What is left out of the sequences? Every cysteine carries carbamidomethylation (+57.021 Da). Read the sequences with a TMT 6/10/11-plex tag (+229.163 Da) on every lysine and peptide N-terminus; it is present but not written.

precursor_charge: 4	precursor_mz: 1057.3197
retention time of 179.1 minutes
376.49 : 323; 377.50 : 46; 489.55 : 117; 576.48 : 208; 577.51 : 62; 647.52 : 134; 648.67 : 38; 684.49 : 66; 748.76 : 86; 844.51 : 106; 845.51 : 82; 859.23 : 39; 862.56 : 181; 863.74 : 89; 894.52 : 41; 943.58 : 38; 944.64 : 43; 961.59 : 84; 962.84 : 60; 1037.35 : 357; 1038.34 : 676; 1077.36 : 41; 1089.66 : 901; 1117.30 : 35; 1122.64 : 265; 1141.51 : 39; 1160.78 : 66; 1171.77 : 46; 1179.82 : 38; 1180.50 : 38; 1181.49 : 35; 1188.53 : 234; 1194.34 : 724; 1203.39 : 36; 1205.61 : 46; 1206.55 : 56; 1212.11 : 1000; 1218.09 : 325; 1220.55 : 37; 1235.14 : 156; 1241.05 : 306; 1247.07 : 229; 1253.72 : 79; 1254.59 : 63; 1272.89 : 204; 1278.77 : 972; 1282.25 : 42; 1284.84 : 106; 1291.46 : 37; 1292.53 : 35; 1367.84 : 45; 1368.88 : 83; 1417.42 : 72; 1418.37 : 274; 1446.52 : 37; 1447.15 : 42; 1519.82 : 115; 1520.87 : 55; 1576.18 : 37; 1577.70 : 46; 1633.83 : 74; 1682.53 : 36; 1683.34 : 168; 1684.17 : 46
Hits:
1. GLLGNPICSPEYWKPSTFGGDVGFNLVNTASLK | very strong
Calculated monoisotopic mass: 4225.2490 Da; Precursor error: +0.2 ppm; Explained intensity: 25%; Neutral mass: 4225.250 Da; Residues whose order the peaks leave open: G1-N5, P6-I7, C8-S9, P10-E11, Y12-K14, P15-T17, G20-G23, N25-L26
Peak labels: [(376.49, "y_1"), (377.50, "y_1 iso1"), (489.55, "y_2"), (576.48, "y_3"), (577.51, "y_3 iso1"), (647.52, "y_4"), (648.67, "y_4 iso1"), (684.49, "b_5"), (748.76, "y_5"), (844.51, "y_6-H2O"), (862.56, "y_6"), (863.74, "y_6 iso1"), (894.52, "b_7"), (943.58, "y_7-H2O"), (944.64, "y_7-NH3"), (961.59, "y_7"), (1077.36, "y_19²⁺"), (1141.51, "b_9"), (1180.50, "b_17²⁺"), (1188.53, "y_9"), (1253.72, "b_18²⁺"), (1282.25, "b_19²⁺"), (1367.84, "b_11"), (1446.52, "b_23²⁺"), (1519.82, "b_24²⁺"), (1683.34, "b_27²⁺")]

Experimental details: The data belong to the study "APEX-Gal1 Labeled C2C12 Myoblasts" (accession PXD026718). The sample was taken from Mus musculus. Experimental condition: strain: C2C12; material: myoblast cells; treatment: APEX-galectin-1 proximity labeling; extract: streptavidin enrichment of biotinylated proteins. Enzyme: trypsin. Note that the data were acquired on Orbitrap Fusion with CID fragmentation. Fragment tolerance: 0.5 m/z.